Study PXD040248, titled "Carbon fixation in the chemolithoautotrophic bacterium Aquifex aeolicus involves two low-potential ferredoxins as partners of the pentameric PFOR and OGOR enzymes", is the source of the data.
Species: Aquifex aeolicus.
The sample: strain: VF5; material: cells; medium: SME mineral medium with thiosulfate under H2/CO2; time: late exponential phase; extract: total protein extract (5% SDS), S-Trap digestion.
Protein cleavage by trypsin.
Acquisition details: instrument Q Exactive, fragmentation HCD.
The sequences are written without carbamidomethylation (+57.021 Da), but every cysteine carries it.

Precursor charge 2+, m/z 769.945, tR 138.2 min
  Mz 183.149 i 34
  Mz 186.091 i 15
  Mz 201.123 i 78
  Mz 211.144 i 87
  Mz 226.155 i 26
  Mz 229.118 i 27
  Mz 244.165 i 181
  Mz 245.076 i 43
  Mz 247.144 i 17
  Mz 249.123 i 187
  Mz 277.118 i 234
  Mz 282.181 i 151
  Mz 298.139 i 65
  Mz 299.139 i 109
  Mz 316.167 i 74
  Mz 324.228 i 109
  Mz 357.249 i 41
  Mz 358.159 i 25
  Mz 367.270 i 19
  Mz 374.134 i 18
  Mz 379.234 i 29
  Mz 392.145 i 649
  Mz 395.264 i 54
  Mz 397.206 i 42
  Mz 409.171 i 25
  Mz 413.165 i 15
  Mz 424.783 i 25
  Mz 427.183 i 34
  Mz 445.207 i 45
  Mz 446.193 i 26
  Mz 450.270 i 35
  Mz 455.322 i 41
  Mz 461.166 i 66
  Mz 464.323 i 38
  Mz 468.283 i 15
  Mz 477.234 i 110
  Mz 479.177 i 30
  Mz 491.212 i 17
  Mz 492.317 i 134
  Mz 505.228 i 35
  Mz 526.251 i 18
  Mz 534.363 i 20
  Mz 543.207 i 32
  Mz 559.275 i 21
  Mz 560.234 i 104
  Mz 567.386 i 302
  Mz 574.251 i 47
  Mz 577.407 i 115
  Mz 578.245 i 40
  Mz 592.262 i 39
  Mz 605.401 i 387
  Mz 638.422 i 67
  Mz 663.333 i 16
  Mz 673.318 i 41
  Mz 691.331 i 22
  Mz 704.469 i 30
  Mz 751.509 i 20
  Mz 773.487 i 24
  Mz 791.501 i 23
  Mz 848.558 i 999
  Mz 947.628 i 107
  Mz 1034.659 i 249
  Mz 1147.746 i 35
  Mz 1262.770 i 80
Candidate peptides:
#1 FEDISVPLAPLLPK (0.99)
Mods: none
Elemental formula: C74H119N15O20
Matched intensity: 80%
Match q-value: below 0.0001
Protein's organism: Aquifex aeolicus
Order not shown by the fragments: F1-E2, P10-L11, P13-K14
Interpreted peaks:
| m/z | ion |
|---|---|
| 244.165 | y2 |
| 357.249 | y3 |
| 567.386 | y5 |
| 638.422 | y6 |
| 751.509 | y7 |
| 848.558 | y8 |
| 424.783 | y8++ |
| 947.628 | y9 |
| 1034.659 | y10 |
| 1147.746 | y11 |
| 1262.770 | y12 |
| 277.118 | b2 |
| 392.145 | b3 |
| 505.228 | b4 |
| 592.262 | b5 |
| 691.331 | b6 |
| 226.155 | y2-H2O |
| 374.134 | b3-H2O |
| 574.251 | b5-H2O |
| 673.318 | b6-H2O |
| 249.123 | a2 |
| 477.234 | a4 |
| 663.333 | a6 |
| 183.149 | internal PL-CO |
| 201.123 | internal IS |
| 211.144 | internal PL |
| 229.118 | internal DI |
| 245.076 | internal ED |
| 282.181 | internal PLA |
| 324.228 | internal PLL |
| 358.159 | internal EDI |
| 379.234 | internal PLAP |
| 395.264 | internal LAPL |
| 492.317 | internal PLAPL |
| 605.401 | internal PLAPLL |